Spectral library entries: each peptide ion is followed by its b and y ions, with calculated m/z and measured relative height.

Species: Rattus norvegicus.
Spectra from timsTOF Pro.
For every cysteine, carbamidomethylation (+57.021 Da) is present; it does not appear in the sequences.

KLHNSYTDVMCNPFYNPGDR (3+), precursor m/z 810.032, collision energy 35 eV
422.719 : 51 "b7²⁺"
444.220 : 54 "y4"
480.233 : 73 "b8²⁺"
483.227 : 100 "y8²⁺"
493.288 : 29 "b4"
529.767 : 64 "b9²⁺"
540.249 : 33 "y9²⁺"
558.263 : 33 "y5"
595.287 : 53 "b10²⁺"
620.264 : 33 "y10²⁺"
675.302 : 81 "b11²⁺"
685.784 : 99 "y11²⁺"
721.326 : 30 "y6"
732.324 : 94 "b12²⁺"
780.850 : 31 "b13²⁺"
844.431 : 36 "b7"
868.395 : 27 "y7"
935.916 : 41 "b15²⁺"
959.458 : 36 "b8"
965.448 : 45 "y8"
992.938 : 68 "b16²⁺"
1079.490 : 36 "y9"
1189.567 : 6 "b10"
1239.521 : 37 "y10"
1370.562 : 25 "y11"
1463.641 : 6 "b12"

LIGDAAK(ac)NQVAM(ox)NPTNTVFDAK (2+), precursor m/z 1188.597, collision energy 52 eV
227.175 : 82 "b2"
333.177 : 97 "y3"
470.261 : 59 "b5"
480.245 : 80 "y4"
541.298 : 56 "b6"
579.314 : 50 "y5"
680.361 : 65 "y6"
711.404 : 100 "b7"
794.404 : 41 "y7"
825.446 : 47 "b8"
895.452 : 57 "y8"
953.505 : 39 "b9"
992.505 : 85 "y9"
1052.573 : 96 "b10"
1106.548 : 48 "y10"
1123.611 : 41 "b11"
1253.583 : 57 "y11"
1270.646 : 9 "b12"
1324.620 : 25 "y12"
1384.689 : 48 "b13"
1423.689 : 39 "y13"
1665.790 : 46 "y15"

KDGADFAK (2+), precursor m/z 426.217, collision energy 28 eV
218.150 : 5 "y2"
244.129 : 18 "b2"
301.151 : 7 "b3"
365.218 : 23 "y3"
372.188 : 15 "b4"
480.245 : 30 "y4"
487.215 : 14 "b5"
551.282 : 3 "y5"
608.304 : 35 "y6"
634.283 : 13 "b6"
705.320 : 16 "b7"
723.331 : 100 "y7"

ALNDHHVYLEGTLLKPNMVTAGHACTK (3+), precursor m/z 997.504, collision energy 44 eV
299.171 : 44 "b3"
408.191 : 40 "y3"
475.728 : 40 "b8²⁺"
479.228 : 26 "y4"
532.270 : 57 "b9²⁺"
551.257 : 14 "b5"
595.276 : 45 "y11²⁺"
596.791 : 74 "b10²⁺"
616.287 : 21 "y5"
625.302 : 40 "b11²⁺"
643.803 : 47 "y12²⁺"
673.309 : 36 "y6"
675.826 : 56 "b12²⁺"
688.316 : 100 "b6"
707.850 : 27 "y13²⁺"
732.367 : 41 "b13²⁺"
744.346 : 32 "y7"
764.392 : 50 "y14²⁺"
787.385 : 57 "b7"
788.910 : 47 "b14²⁺"
820.934 : 27 "y15²⁺"
845.393 : 43 "y8"
852.957 : 42 "b15²⁺"
899.969 : 51 "y17²⁺"
901.483 : 12 "b16²⁺"
944.462 : 29 "y9"
950.448 : 23 "b8"
958.505 : 52 "b17²⁺"
964.490 : 31 "y18²⁺"
1021.032 : 29 "y19²⁺"
1063.532 : 23 "b9"
1075.502 : 24 "y10"
1102.564 : 7 "y20²⁺"
1124.083 : 67 "b20²⁺"
1152.098 : 18 "y21²⁺"
1159.602 : 31 "b21²⁺"
1188.112 : 45 "b22²⁺"
1189.545 : 23 "y11"
1192.575 : 18 "b10"
1220.627 : 31 "y22²⁺"
1256.642 : 24 "b23²⁺"
1286.598 : 52 "y12"
1289.157 : 16 "y23²⁺"
1350.644 : 19 "b12"
1403.692 : 36 "y25²⁺"
1414.693 : 20 "y13"
1463.728 : 21 "b13"
1527.777 : 10 "y14"
1576.812 : 28 "b14"
1704.907 : 18 "b15"

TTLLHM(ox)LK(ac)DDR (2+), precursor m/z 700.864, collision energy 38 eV
290.146 : 44 "y2"
316.187 : 100 "b3"
405.173 : 65 "y3"
566.330 : 43 "b5"
575.278 : 24 "y4"
688.362 : 73 "y5"
713.365 : 57 "b6"
826.449 : 57 "b7"
835.398 : 69 "y6"
972.457 : 54 "y7"
996.555 : 45 "b8"
1085.541 : 67 "y8"
1111.582 : 46 "b9"

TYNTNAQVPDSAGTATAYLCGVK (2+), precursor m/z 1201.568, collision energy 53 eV
379.161 : 40 "b3"
480.209 : 44 "b4"
576.317 : 23 "y5"
594.252 : 13 "b5"
665.289 : 35 "b6"
739.381 : 45 "y6"
793.348 : 57 "b7"
810.418 : 29 "y7"
892.416 : 100 "b8"
911.466 : 14 "y8"
982.503 : 22 "y9"
1104.496 : 26 "b10"
1140.572 : 27 "y11"
1191.528 : 19 "b11"
1211.609 : 6 "y12"
1262.565 : 15 "b12"
1510.721 : 23 "y15"
1609.789 : 26 "y16"